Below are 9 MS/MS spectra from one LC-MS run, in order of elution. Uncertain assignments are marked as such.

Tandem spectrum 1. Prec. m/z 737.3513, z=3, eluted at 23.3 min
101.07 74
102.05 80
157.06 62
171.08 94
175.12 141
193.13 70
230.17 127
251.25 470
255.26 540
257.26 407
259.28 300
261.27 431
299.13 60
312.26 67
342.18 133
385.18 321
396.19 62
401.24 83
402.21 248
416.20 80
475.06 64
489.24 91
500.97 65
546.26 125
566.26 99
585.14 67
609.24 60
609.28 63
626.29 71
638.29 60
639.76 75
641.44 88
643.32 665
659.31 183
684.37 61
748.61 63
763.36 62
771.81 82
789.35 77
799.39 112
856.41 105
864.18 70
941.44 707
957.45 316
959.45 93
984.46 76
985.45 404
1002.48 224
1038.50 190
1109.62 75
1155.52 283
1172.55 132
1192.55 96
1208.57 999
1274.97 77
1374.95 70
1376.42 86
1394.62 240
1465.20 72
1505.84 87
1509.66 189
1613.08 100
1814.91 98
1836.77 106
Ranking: {"[TMT6plex]-GNSGRDGEP[Oxidation]GPP[Oxidation]GQPGSP[Oxidation]GGR": "70%", "something else": "30%"}
Observed mass: 2209.032 Da
Peak annotations: [(175.12, "y1"), (402.21, "y4"), (489.24, "y5"), (546.26, "y6"), (643.32, "y7"), (941.44, "y10"), (1038.50, "y11"), (1208.57, "y13"), (1394.62, "y15"), (1509.66, "y16"), (401.24, "b2"), (1002.48, "b8"), (1172.55, "b10"), (385.18, "y4-NH3"), (626.29, "y7-NH3"), (684.37, "b5-NH3"), (799.39, "b6-NH3"), (856.41, "b7-NH3"), (984.46, "b8-H2O"), (985.45, "b8-NH3"), (1155.52, "b10-NH3"), (171.08, "internal-P[Oxidation]G"), (299.13, "internal-P[Oxidation]GQ"), (396.19, "internal-PP[Oxidation]GQ"), (566.26, "internal-P[Oxidation]GPP[Oxidation]GQ"), (101.07, "Q immonium"), (102.05, "E immonium"), (230.17, "cleaved tag")]

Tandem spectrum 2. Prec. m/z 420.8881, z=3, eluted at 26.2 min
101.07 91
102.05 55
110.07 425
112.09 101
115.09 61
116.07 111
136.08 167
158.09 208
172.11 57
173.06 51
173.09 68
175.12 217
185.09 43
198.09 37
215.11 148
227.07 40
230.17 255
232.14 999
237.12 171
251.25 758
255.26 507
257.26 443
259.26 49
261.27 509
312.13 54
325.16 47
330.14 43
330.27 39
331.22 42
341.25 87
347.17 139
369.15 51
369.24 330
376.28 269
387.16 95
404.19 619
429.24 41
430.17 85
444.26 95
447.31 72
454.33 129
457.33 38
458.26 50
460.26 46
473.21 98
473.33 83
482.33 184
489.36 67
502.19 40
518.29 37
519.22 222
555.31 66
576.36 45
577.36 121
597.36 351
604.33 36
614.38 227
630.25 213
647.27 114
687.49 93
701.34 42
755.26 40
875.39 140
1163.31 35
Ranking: {"[TMT6plex]-RLDQN[Deamidated]GDGR": "99%"}
Modifications: a TMT 6/10/11-plex tag on the N-terminus and deamidation on N5 | Bond coverage: 7 of 8 | Observed mass: 1259.642 Da
Peak annotations: [(175.12, "y1"), (232.14, "y2"), (347.17, "y3"), (404.19, "y4"), (519.22, "y5"), (647.27, "y6"), (875.39, "y8"), (614.38, "b3"), (429.24, "b5 2+"), (158.09, "y1-NH3"), (215.11, "y2-NH3"), (330.14, "y3-NH3"), (387.16, "y4-NH3"), (502.19, "y5-NH3"), (630.25, "y6-NH3"), (482.33, "b2-NH3"), (597.36, "b3-NH3"), (101.07, "Q immonium"), (112.09, "R-NH3 immonium"), (230.17, "cleaved tag")]

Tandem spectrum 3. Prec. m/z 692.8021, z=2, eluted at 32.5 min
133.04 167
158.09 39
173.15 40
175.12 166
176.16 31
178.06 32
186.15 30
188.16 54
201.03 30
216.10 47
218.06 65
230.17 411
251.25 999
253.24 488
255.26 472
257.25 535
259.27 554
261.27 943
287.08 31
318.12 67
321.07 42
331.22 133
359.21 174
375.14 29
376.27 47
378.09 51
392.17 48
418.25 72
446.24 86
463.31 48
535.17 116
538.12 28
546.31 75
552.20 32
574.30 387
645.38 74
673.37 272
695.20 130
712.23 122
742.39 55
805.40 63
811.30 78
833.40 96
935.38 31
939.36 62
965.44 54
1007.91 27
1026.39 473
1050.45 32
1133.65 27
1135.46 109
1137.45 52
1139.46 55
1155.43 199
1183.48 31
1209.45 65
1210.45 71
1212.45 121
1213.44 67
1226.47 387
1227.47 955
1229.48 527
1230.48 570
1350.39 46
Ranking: {"[TMT6plex]-ESQVC[Carbamidomethyl]C[Carbamidomethyl]GC[Carbamidomethyl]R": "99%"}
Modifications: a TMT 6/10/11-plex tag on the N-terminus, carbamidomethylation on C5, carbamidomethylation on C6 and carbamidomethylation on C8 | Bond coverage: 8 of 8 | Observed mass: 1383.590 Da | Cleavage: one end was not made by the enzyme
Peak annotations: [(175.12, "y1"), (392.17, "y3"), (552.20, "y4"), (712.23, "y5"), (811.30, "y6"), (939.36, "y7"), (1026.39, "y8"), (359.21, "b1"), (446.24, "b2"), (574.30, "b3"), (673.37, "b4"), (833.40, "b5"), (1050.45, "b7"), (158.09, "y1-NH3"), (318.12, "y2-NH3"), (375.14, "y3-NH3"), (535.17, "y4-NH3"), (695.20, "y5-NH3"), (331.22, "a1"), (418.25, "a2"), (546.31, "a3"), (645.38, "a4"), (805.40, "a5"), (378.09, "internal-C[Carbamidomethyl]C[Carbamidomethyl]G"), (538.12, "internal-C[Carbamidomethyl]C[Carbamidomethyl]GC[Carbamidomethyl]"), (133.04, "C(cam) immonium"), (230.17, "cleaved tag")]

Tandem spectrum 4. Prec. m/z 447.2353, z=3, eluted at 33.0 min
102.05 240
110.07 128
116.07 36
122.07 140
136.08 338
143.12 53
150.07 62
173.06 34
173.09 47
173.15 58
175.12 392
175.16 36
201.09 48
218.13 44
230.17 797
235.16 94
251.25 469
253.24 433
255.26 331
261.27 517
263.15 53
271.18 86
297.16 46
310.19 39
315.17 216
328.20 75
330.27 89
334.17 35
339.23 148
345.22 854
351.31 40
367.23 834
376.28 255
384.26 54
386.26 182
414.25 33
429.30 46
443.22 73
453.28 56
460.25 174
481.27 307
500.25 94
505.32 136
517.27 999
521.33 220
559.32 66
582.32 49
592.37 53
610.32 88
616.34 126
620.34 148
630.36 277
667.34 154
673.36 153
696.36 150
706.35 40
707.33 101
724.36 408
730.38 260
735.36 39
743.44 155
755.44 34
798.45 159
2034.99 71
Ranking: {"[TMT6plex]-HNEGGVGN[Deamidated]GLR": "99%"}
Modifications: a TMT 6/10/11-plex tag on the N-terminus and deamidation on N8 | Bond coverage: 9 of 10 | From protein: Protein phosphatase 1B (MGAL_10B087211, A0A8B6FGQ8) | Observed mass: 1338.684 Da
Peak annotations: [(175.12, "y1"), (345.22, "y3"), (460.25, "y4"), (517.27, "y5"), (616.34, "y6"), (673.36, "y7"), (730.38, "y8"), (367.23, "b1"), (481.27, "b2"), (610.32, "b3"), (667.34, "b4"), (334.17, "b4 2+"), (724.36, "b5"), (271.18, "y2-NH3"), (328.20, "y3-NH3"), (443.22, "y4-NH3"), (500.25, "y5-NH3"), (706.35, "b5-H2O"), (707.33, "b5-NH3"), (339.23, "a1"), (453.28, "a2"), (582.32, "a3"), (696.36, "a5"), (173.06, "internal-GN[Deamidated]"), (102.05, "E immonium"), (110.07, "H immonium"), (230.17, "cleaved tag")]

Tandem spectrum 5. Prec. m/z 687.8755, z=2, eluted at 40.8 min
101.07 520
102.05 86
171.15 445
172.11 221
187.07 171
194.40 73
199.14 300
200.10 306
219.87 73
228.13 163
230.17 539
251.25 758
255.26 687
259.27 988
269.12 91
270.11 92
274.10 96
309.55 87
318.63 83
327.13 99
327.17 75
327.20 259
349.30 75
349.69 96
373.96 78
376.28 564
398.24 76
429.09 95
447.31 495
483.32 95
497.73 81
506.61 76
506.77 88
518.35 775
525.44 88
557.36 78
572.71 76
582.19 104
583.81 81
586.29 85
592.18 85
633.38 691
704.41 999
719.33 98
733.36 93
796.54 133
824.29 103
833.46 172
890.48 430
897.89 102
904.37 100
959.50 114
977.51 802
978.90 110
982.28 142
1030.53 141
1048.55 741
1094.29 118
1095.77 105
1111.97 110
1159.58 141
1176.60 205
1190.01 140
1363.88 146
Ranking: {"VVQASGEADAAK[TMT6plex]": "99%"}
Modifications: a TMT 6/10/11-plex tag on K12 | Bond coverage: 10 of 11 | From protein: Prohibitin (MGAL_10B003470, A0A8B6BJW5) | Observed mass: 1373.736 Da
Peak annotations: [(376.28, "y1"), (447.31, "y2"), (518.35, "y3"), (633.38, "y4"), (704.41, "y5"), (833.46, "y6"), (890.48, "y7"), (977.51, "y8"), (1048.55, "y9"), (1176.60, "y10"), (199.14, "b2"), (327.20, "b3"), (398.24, "b4"), (959.50, "y8-H2O"), (1030.53, "y9-H2O"), (1159.58, "y10-NH3"), (171.15, "a2"), (172.11, "internal-QA-CO"), (187.07, "internal-GE"), (200.10, "internal-QA"), (228.13, "internal-VQ"), (274.10, "internal-SGE"), (101.07, "Q immonium"), (102.05, "E immonium"), (230.17, "cleaved tag")]

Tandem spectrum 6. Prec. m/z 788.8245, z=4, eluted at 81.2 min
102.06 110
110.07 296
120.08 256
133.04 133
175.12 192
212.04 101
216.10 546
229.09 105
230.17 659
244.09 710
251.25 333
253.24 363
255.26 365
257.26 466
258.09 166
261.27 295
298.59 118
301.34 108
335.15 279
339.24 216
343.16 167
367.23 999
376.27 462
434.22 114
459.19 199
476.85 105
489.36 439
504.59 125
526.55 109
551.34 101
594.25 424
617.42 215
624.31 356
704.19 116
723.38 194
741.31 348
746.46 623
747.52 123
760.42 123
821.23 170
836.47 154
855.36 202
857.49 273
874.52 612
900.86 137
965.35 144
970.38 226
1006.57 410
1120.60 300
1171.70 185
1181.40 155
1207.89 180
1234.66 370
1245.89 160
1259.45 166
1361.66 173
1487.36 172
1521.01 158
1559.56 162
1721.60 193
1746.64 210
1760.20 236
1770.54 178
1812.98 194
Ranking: {"[TMT6plex]-HPC[Carbamidomethyl]VINDEC[Carbamidomethyl]HTNGEC[Carbamidomethyl]EDNFC[Carbamidomethyl]VC[Carbamidomethyl]R isolated at M+1": "98%"}
Modifications: a TMT 6/10/11-plex tag on the N-terminus, carbamidomethylation on C3, carbamidomethylation on C9, carbamidomethylation on C15, carbamidomethylation on C20 and carbamidomethylation on C22 | Bond coverage: 13 of 22 | From protein: Fibrillin 1 (MGAL_10B052405, A0A8B6FCU4) | Observed mass: 3151.269 Da (M+1 peak)
Peak annotations: [(175.12, "y1"), (335.15, "y2"), (434.22, "y3"), (594.25, "y4"), (741.31, "y5"), (855.36, "y6"), (970.38, "y7"), (1259.45, "y9"), (1559.56, "y12"), (367.23, "b1"), (624.31, "b3"), (723.38, "b4"), (836.47, "b5"), (339.24, "a1"), (343.16, "internal-IND"), (102.06, "E immonium"), (110.07, "H immonium"), (120.08, "F immonium"), (133.04, "C(cam) immonium"), (230.17, "cleaved tag")]

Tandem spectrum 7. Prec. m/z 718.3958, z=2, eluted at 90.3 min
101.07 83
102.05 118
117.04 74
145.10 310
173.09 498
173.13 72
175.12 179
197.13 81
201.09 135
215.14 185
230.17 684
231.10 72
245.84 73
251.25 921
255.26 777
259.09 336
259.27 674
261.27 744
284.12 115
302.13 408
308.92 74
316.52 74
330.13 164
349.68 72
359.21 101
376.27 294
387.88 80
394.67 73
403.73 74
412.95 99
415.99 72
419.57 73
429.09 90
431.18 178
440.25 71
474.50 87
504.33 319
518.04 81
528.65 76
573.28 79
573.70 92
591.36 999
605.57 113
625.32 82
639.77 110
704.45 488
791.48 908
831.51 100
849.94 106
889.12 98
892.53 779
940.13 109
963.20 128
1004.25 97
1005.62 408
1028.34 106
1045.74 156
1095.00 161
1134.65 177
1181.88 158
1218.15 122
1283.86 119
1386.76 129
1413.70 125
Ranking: {"TAEELTSLSQK[TMT6plex]": "99%"}
Modifications: a TMT 6/10/11-plex tag on K11 | Bond coverage: 9 of 10 | From protein: Trifunctional enzyme subunit alpha, mitochondrial (MGAL_10B033388, A0A8B6CMG1) | Observed mass: 1434.777 Da
Peak annotations: [(376.27, "y1"), (504.33, "y2"), (591.36, "y3"), (704.45, "y4"), (791.48, "y5"), (892.53, "y6"), (1005.62, "y7"), (1134.65, "y8"), (173.09, "b2"), (302.13, "b3"), (431.18, "b4"), (284.12, "b3-H2O"), (145.10, "a2"), (197.13, "internal-LT-H2O"), (201.09, "internal-AE"), (215.14, "internal-LT"), (231.10, "internal-EE-CO"), (259.09, "internal-EE"), (330.13, "internal-AEE"), (101.07, "Q immonium"), (102.05, "E immonium"), (230.17, "cleaved tag")]

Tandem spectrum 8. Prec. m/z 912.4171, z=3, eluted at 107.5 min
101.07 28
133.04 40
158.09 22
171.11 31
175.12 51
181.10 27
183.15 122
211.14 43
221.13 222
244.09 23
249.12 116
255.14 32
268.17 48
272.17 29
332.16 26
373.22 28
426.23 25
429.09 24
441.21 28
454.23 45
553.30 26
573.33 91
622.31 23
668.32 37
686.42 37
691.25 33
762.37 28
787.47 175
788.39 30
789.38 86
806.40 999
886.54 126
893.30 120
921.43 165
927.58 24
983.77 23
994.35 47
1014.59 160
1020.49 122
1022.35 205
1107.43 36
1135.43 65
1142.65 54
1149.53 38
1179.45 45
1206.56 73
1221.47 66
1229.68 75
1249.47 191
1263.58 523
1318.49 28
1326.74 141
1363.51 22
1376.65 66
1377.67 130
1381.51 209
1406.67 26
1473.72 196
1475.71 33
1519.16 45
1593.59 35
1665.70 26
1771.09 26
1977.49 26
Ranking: {"SDC[Carbamidomethyl]RDGSDELNC[Carbamidomethyl]PSQQVTISITPR": "99%"}
Modifications: carbamidomethylation on C3 and carbamidomethylation on C12 | Bond coverage: 16 of 23 | From protein: Heparan sulfate proteoglycan 2 (Perlecan) (MGAL_10B082162, A0A8B6H9R0) | Observed mass: 2734.229 Da
Peak annotations: [(175.12, "y1"), (272.17, "y2"), (373.22, "y3"), (573.33, "y5"), (686.42, "y6"), (787.47, "y7"), (886.54, "y8"), (1014.59, "y9"), (1142.65, "y10"), (1229.68, "y11"), (1326.74, "y12"), (691.25, "b6"), (893.30, "b8"), (1022.35, "b9"), (1135.43, "b10"), (1249.47, "b11"), (1593.59, "b14"), (158.09, "y1-NH3"), (255.14, "y2-NH3"), (994.35, "a9"), (1221.47, "a11"), (441.21, "internal-PSQQ"), (101.07, "Q immonium"), (133.04, "C(cam) immonium")]

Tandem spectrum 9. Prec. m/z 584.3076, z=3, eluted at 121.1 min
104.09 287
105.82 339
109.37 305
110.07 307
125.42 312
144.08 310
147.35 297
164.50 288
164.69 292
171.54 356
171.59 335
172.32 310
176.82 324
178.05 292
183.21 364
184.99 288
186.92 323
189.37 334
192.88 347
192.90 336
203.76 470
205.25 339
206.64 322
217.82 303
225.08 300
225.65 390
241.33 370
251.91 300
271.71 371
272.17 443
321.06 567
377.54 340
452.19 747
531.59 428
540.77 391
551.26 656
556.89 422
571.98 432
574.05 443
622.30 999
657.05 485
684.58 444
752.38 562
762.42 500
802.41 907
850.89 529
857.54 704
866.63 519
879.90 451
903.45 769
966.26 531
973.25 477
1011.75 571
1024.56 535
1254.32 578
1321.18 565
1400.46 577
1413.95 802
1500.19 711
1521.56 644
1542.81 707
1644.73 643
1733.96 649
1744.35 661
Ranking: {"HDQAVALLTGVDNEIR": "75%", "something else": "25%"}
Observed mass: 1749.901 Da
Peak annotations: [(802.41, "y7"), (903.45, "y8"), (452.19, "b4"), (551.26, "b5"), (622.30, "b6"), (110.07, "H immonium")]

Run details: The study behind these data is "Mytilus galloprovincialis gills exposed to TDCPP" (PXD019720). The sample was obtained from Mytilus galloprovincialis. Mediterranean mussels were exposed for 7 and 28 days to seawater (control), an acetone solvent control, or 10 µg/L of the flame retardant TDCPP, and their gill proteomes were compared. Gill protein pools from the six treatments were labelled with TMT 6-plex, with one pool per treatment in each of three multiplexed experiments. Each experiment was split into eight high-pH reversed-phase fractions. Experimental condition: run type: fraction series; material: gills; mixed conditions: control, solvent control (acetone) and TDCPP 10 µg/L at 7 and 28 days; extract: high pH reversed-phase peptide fraction; fraction: fraction 1. Protein cleavage by trypsin. Measurements were performed with LTQ Orbitrap Elite as the instrument.